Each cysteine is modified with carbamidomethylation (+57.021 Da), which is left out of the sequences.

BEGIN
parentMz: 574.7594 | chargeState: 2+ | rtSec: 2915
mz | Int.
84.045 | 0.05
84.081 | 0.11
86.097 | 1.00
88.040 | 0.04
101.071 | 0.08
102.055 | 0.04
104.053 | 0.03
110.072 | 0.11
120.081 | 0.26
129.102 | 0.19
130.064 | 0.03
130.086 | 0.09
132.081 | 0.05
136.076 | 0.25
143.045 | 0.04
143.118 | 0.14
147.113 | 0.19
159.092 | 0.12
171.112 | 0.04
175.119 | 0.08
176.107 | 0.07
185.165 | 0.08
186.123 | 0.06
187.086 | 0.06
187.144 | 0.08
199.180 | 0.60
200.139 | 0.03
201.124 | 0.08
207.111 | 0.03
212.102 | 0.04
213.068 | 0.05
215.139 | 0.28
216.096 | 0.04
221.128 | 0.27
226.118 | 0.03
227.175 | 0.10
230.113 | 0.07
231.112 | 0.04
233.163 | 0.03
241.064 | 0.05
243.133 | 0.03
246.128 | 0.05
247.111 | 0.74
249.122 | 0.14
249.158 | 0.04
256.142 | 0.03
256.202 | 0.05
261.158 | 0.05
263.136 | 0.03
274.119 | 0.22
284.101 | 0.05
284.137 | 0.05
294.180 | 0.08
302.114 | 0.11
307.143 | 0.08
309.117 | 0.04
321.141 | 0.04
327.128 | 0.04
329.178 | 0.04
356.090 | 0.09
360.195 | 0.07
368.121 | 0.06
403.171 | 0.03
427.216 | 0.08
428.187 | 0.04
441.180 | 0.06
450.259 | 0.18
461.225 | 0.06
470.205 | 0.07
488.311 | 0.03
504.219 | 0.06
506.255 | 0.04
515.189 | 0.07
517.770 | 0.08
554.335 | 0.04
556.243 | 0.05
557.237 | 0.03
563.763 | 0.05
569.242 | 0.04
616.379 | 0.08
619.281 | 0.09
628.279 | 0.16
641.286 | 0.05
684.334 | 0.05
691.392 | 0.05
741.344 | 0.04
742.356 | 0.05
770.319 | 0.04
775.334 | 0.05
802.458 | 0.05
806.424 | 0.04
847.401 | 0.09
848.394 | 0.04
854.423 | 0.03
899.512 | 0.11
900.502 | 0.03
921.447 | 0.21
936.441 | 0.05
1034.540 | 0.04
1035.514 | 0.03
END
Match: DWYTIYCK
Confidence: 98%
Formula: C54H73N11O15S
Calculated mass: 1147.5008 Da
Error: +3.0 ppm
Explained intensity: 28%
Organism: Psylliodes chrysocephalus
Fragment assignments:
ion	m/z
K-17 immonium	84.081
L/I immonium	86.097
a1	88.040
y1-18	129.102
y1-17	130.086
Y immonium	136.076
y1	147.113
W immonium	159.092
a2	274.119
b2-18	284.101
b2	302.114
y2	307.143
y3	470.205
y5	684.334
y6	847.401

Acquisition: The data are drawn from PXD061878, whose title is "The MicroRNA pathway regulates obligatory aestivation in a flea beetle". Material from Psylliodes chrysocephalus was analysed. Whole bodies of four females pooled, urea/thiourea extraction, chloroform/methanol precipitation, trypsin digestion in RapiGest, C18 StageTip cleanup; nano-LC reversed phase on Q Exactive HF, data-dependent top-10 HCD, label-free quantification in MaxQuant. Sample conditions: material: whole body, adult females (pool of 4). Protein cleavage by trypsin. The technique used to fragment the peptides was HCD.